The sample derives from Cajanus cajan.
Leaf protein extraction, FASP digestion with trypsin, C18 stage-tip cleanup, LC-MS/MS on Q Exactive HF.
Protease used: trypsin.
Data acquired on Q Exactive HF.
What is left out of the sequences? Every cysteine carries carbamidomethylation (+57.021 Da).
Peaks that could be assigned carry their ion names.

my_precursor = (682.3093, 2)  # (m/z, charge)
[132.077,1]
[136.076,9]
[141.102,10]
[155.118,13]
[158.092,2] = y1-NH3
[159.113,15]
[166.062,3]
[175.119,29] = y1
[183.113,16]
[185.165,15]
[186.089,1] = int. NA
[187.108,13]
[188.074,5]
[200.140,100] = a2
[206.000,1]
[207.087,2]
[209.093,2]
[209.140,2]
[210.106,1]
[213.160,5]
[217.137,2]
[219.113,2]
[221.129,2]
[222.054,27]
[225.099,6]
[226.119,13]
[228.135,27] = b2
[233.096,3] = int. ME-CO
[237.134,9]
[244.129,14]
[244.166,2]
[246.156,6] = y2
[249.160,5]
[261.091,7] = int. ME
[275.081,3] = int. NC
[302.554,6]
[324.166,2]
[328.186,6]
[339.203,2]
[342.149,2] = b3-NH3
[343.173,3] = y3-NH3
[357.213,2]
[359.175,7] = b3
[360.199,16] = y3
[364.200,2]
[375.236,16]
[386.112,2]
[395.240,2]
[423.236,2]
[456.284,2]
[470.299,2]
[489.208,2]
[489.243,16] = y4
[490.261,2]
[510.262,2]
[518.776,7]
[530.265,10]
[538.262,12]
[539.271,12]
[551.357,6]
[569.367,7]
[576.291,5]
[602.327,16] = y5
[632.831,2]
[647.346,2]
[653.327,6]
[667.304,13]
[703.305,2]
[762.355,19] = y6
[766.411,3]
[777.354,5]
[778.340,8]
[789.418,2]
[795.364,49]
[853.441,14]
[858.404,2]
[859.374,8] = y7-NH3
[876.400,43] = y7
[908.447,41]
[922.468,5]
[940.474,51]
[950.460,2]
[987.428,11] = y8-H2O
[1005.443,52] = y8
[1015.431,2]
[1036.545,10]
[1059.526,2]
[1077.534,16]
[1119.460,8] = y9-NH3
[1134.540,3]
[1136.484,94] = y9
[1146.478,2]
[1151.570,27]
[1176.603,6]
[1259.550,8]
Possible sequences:
  NIMENCLENAR [99%]
Modified residues: only the fixed ones
Chemical formula: C53H90N18O20S2
Calculated mass: 1362.6020 Da
Explained intensity: 45%
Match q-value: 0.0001
Order not fixed by the main ion series: N1-I2